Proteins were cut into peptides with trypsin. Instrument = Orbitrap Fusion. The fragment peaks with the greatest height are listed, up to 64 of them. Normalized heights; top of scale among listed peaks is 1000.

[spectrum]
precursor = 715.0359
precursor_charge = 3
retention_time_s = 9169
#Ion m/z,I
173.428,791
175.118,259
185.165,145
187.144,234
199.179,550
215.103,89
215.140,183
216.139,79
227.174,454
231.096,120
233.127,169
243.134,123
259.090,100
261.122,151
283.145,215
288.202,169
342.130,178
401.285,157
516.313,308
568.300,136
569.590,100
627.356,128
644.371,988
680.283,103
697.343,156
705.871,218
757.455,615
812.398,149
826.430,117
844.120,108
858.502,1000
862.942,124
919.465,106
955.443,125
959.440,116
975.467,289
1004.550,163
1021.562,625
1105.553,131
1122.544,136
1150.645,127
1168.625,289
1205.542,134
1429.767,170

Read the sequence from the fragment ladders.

The neutral mass is 2142.086 Da for the 3+ precursor at m/z 715.0359.

Reading from the C-terminal end, the y series starts at water plus a proton (19.018):
y1 175.118: +156.100 = R
y2 288.202: +113.084 = L/I
y3 401.285: +113.083 = L/I
y4 516.313: +115.028 = D
y5 644.371: +128.058 = Q
y6 757.455: +113.084 = L/I
y7 858.502: +101.047 = T
y8 1021.562: +163.060 = Y
y9 1168.625: +147.063 = F
From the last y ion up to MH+: 974.47 = a gap that this step does not resolve

Series: b; read from: N-terminus; start: a proton (1.007):
b2 227.174: +226.167 = a gap consistent with L/I + L/I
b ion 812.398: +585.224 = a gap that this step does not resolve
b ion 975.467: +163.069 = Y
b ion 1122.544: +147.077 = F

Combined: <gap 226.167><gap 585.224>YFYTLQDLLR. These steps give only the mass of each gap. Each L may be isoleucine.

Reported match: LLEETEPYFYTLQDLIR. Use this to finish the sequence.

226.167: LL, 226.168 by calculation
585.224: EETEP, 585.228 by calculation
Whole peptide: calculated 2142.088 Da, measured 2142.086.

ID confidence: 99%
Peak identities:
* 175.118 = y1+
* 187.144 = TL-CO internal
* 199.179 = a2+
* 215.140 = TL internal
* 227.174 = b2+
* 231.096 = ET internal
* 233.127 = PY-CO internal
* 243.134 = LE internal
* 259.090 = EE internal
* 261.122 = PY internal
* 288.202 = y2+
* 401.285 = y3+
* 516.313 = y4+
* 568.300 = b5-H2O+
* 644.371 = y5+
* 697.343 = b6-H2O+
* 705.871 = y11-H2O++
* 757.455 = y6+
* 812.398 = b7+
* 858.502 = y7+
* 975.467 = b8+
* 1021.562 = y8+
* 1122.544 = b9+
* 1168.625 = y9+